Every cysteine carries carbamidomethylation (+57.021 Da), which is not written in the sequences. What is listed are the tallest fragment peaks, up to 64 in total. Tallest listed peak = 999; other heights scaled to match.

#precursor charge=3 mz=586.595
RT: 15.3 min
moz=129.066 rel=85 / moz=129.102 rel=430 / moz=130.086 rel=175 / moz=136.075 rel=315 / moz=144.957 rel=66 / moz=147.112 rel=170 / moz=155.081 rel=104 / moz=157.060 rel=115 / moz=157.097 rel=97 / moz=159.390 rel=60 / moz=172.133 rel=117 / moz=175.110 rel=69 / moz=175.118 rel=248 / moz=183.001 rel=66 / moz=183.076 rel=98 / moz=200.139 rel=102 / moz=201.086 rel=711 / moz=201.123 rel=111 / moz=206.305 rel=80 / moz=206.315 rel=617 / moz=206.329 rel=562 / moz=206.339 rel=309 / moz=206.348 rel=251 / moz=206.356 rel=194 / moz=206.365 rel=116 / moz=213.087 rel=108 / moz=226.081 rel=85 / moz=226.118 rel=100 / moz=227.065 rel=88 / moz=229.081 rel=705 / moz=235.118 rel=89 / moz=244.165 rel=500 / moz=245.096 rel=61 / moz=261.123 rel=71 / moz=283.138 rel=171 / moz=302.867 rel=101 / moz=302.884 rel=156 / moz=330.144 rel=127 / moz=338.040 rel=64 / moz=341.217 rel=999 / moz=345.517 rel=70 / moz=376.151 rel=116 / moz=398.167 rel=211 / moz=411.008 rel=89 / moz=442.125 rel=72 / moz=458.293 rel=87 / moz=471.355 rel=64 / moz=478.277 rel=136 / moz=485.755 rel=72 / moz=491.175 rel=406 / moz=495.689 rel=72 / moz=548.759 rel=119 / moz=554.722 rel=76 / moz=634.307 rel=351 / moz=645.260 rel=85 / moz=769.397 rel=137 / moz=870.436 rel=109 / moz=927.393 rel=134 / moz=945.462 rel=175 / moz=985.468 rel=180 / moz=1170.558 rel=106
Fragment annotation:
- y3, 341.217
- a2, 201.086
- b2, 229.081
- y2, 244.165
- y1-H2O, 129.102
- b4, 491.175
- y11^2, 634.307
- imm. Y, 136.075
- internal DPGQ, 398.167
- y8, 985.468
- y1-NH3, 130.086
- internal PGQ, 283.138
- y1, 147.112
- y6, 769.397
- y4, 478.277
- y9-NH3^2, 548.759
- b3, 376.151
- y7, 870.436
- internal DP, 213.087
- y10, 1170.558
- internal PG, 155.081
- internal HP, 235.118
First choice: [Delta:H(2)C(2)]-SDFDPGQDTYQHPPK
Conf.: fairly high
Matched intensity: 55%; Cleavages seen: 11 of 14; Source protein: Aconitate hydratase, mitochondrial (Aco2, Q99KI0); Position in protein: 535-549; Taxon: Mus musculus; Measured neutral mass: 1756.763 Da

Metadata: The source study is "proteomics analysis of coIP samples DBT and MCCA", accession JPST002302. The biological material was derived from Mus musculus. The sample was digested using trypsin. Mass spectrometer Q Exactive, fragmentation HCD.